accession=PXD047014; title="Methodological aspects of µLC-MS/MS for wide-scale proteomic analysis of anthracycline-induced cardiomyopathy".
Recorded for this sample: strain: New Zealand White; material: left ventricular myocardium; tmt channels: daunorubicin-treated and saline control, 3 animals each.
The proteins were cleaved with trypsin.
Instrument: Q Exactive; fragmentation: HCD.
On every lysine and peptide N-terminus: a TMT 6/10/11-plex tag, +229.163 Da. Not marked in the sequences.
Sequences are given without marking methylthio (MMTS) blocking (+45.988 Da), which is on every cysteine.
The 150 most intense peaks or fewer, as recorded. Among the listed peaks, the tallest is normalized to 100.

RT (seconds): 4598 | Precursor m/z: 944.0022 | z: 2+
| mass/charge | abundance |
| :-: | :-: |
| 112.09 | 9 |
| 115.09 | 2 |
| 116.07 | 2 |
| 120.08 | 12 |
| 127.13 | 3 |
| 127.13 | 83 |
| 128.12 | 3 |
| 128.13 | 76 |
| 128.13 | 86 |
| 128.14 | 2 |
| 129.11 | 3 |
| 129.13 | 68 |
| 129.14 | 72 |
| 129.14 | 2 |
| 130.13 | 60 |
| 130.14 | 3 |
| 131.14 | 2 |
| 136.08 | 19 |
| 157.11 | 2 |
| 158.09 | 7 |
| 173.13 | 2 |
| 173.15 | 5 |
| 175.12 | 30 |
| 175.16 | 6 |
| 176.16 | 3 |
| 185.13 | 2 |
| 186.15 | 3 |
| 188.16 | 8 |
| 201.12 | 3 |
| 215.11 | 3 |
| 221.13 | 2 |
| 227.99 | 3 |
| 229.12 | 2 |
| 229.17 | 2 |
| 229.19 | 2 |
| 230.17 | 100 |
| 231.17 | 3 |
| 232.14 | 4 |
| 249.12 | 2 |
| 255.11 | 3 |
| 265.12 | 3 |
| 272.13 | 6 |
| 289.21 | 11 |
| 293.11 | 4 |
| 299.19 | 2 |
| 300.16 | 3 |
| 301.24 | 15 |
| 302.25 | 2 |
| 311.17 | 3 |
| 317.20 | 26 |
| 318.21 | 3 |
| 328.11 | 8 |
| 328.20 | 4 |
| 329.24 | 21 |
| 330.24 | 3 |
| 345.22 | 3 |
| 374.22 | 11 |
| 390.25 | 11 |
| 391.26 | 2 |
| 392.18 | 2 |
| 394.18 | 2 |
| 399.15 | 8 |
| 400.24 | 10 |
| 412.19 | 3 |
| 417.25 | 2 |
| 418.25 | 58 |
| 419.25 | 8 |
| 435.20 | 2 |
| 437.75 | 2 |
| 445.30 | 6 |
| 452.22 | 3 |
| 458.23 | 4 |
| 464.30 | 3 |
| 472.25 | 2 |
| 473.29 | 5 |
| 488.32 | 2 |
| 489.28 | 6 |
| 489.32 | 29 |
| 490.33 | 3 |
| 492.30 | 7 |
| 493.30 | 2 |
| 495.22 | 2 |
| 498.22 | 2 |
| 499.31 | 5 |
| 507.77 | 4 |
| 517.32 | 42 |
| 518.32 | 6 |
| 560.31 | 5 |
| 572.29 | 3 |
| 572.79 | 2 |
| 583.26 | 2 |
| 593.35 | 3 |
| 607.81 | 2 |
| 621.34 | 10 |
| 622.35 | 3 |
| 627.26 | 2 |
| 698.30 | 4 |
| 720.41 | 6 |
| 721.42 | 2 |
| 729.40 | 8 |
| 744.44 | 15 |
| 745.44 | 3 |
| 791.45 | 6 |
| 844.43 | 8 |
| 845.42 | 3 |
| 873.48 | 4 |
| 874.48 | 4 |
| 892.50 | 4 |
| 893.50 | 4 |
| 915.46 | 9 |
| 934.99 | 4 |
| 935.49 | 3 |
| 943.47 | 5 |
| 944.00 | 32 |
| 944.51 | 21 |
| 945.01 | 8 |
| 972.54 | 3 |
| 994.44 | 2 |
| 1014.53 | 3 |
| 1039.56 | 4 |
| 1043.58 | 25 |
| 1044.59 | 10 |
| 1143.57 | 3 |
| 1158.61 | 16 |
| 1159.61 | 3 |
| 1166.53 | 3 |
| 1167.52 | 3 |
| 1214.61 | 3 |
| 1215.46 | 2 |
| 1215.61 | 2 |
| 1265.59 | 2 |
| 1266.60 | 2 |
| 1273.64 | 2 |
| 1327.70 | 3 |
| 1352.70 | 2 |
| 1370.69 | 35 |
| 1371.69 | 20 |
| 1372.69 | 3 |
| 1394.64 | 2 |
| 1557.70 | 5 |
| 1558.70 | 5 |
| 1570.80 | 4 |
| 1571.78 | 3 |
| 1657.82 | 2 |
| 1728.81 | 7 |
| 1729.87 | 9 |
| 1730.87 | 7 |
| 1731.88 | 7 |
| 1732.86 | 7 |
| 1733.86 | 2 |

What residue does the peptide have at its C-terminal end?
Arginine, R.

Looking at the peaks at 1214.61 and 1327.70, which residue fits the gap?
With a residue mass of 113.08, leucine or isoleucine (L/I) matches the gap of 113.09.

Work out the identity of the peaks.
[(230.17, "intact tag"), (128.13, "reporter"), (127.13, "reporter"), (128.13, "reporter"), (129.14, "reporter"), (129.13, "reporter"), (130.13, "reporter"), (418.25, "b2"), (517.32, "b3"), (1370.69, "y14"), (944.00, "parent++"), (175.12, "y1"), (489.32, "a3"), (317.20, "b1"), (1043.58, "y11"), (944.51, "parent++ M+1"), (1371.69, "y14 M+1"), (1158.61, "y12"), (744.44, "y8"), (390.25, "a2"), (289.21, "a1"), (1044.59, "y11 M+1"), (400.24, "b2-H2O"), (915.46, "b7"), (112.09, "imm R-NH3"), (945.01, "parent++ M+2"), (419.25, "b2 M+1"), (328.11, "int(PDD)"), (399.15, "int(PDDA)"), (844.43, "b6"), (729.40, "b5"), (158.09, "y1-NH3"), (489.28, "y5"), (518.32, "b3 M+1"), (499.31, "b3-H2O"), (560.31, "y6"), (328.20, "y3-NH3"), (1570.80, "y16"), (874.48, "y9 M+1"), (873.48, "y9"), (934.99, "parent-H2O++"), (232.14, "y2"), (215.11, "y2-NH3"), (1159.61, "y12 M+1"), (1014.53, "b8"), (972.54, "y10"), (1372.69, "y14 M+2"), (128.12, "reporter"), (1327.70, "b11"), (300.16, "int(AVE)"), (231.17, "intact tag M+1"), (935.49, "parent-H2O++ M+1"), (129.11, "imm R"), (1214.61, "b10"), (745.44, "y8 M+1"), (318.21, "b1 M+1"), (201.12, "int(TV)"), (130.14, "reporter"), (127.13, "reporter"), (1143.57, "b9"), (345.22, "y3"), (490.33, "a3 M+1"), (1273.64, "y13"), (173.13, "int(TV-CO)"), (131.14, "reporter"), (472.25, "y5-NH3"), (157.11, "y1-H2O"), (185.13, "int(AL)"), (129.14, "reporter"), (391.26, "a2 M+1"), (229.12, "int(VE)"), (498.22, "int(PDDAV)"), (627.26, "int(PDDAVE)"), (1215.61, "b10 M+1"), (128.14, "reporter")]

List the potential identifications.
STVPDDAVEALAGSLGR
Estimated probability: 99%
Not ruled out: none close
Probable second peptide in the scan: VYEVATFYTMYNR (2+, m/z 943.47): y3 452.22, b2 492.30, y4 583.26, b3 621.34, b4 720.41, b5 791.45, b6 892.50, y7 994.44, b7 1039.56, y9 1166.53, y10 1265.59, y11 1394.64, y12 1557.70